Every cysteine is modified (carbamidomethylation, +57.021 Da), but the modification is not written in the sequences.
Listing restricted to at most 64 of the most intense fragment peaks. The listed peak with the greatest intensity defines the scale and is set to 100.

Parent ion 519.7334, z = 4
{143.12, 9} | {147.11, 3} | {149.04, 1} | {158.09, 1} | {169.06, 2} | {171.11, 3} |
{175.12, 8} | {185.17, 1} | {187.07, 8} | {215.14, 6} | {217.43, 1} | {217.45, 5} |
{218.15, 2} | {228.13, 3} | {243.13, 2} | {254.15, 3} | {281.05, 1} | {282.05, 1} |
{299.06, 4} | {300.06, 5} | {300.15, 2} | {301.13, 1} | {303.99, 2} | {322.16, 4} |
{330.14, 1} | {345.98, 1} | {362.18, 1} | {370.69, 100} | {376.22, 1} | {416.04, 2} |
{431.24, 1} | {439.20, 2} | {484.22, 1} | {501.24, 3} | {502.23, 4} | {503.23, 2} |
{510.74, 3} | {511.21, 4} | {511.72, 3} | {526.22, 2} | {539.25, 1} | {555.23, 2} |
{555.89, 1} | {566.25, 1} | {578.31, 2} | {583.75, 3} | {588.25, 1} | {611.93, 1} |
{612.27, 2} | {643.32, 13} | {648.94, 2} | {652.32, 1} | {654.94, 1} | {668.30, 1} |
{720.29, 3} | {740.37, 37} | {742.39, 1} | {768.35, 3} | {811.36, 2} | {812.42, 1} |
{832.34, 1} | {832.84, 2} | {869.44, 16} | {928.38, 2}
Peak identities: 147.11: y1, 218.15: y2, 376.22: y4, 768.35: y8, 928.38: y9, 583.75: y11^2, 720.29: y14^2, 526.22: y15^3, 832.34: y16^2, 555.23: y16^3, 588.25: y17^3, 611.93: y18^3, 654.94: y19^3, 243.13: b2, 215.14: a2, 612.27: y18^3 13C, 832.84: y16^2 13C
Call: LEAVSHASDTHCGYGDSAAK
Conf.: 90%
Modified residues: only the fixed ones
Elemental formula: C85H130N26O33S
Backbone bonds with an ion: 12 of 19
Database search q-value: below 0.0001
Measured neutral mass: 2074.904 Da
Order taken from the database: A7-D9, T10-H11, G13-D16, S17-A18
Looks chimeric with: EGIPPDQQR, charge 2, m/z 520.26; its peaks: 175.12: y1, 187.07: b2, 300.15: b3, 431.24: y3, 643.32: y5, 740.37: y6

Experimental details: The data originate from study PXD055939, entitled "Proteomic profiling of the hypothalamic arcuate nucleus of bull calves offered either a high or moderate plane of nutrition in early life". Sample from Bos taurus. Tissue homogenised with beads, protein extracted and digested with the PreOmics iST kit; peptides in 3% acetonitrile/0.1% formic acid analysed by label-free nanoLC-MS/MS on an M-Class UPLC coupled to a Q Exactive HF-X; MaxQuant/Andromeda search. Experimental condition: material: hypothalamic arcuate nucleus. The proteins underwent trypsin digestion. The data were collected using HCD fragmentation.